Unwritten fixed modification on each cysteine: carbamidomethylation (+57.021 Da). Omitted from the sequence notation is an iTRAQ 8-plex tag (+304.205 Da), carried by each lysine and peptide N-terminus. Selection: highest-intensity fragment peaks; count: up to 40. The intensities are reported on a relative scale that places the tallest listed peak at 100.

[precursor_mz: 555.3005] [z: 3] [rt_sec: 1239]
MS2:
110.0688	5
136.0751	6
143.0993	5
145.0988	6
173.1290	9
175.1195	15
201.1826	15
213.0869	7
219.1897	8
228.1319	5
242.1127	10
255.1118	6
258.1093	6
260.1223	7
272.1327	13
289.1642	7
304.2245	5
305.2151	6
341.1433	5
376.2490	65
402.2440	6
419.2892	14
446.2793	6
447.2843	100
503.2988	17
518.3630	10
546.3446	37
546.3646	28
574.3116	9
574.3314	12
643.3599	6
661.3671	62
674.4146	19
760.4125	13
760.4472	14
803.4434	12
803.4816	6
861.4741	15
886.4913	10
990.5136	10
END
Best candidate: AAVQETVSATLNR (99%)
Mods: only the fixed ones | Monoisotopic mass: 1662.9208 Da | Bond coverage: 11 of 12 | Neutral mass: 1662.880 Da
Explained peaks: 175.1195: y1 | 242.1127: internal SAT-H2O | 258.1093: internal QE | 260.1223: internal SAT | 272.1327: y2-NH3 | 289.1642: y2 | 305.2151: cleaved tag | 376.2490: b1 | 402.2440: y3 | 419.2892: a2 | 447.2843: b2 | 503.2988: y4 | 518.3630: a3 | 546.3646: b3 | 574.3314: y5 | 643.3599: y6-H2O | 661.3671: y6 | 674.4146: b4 | 803.4434: b5 | 861.4741: y8 | 886.4913: b6-H2O | 990.5136: y9

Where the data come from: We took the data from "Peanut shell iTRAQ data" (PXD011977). Sample: Arachis hypogaea. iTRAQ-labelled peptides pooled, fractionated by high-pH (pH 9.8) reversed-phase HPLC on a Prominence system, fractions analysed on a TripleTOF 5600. The sample: run type: fraction series; material: shell; extract: high-pH reversed-phase peptide fraction; itraq channels: mixed treatment conditions. enzyme=trypsin. Instrument = TripleTOF 5600.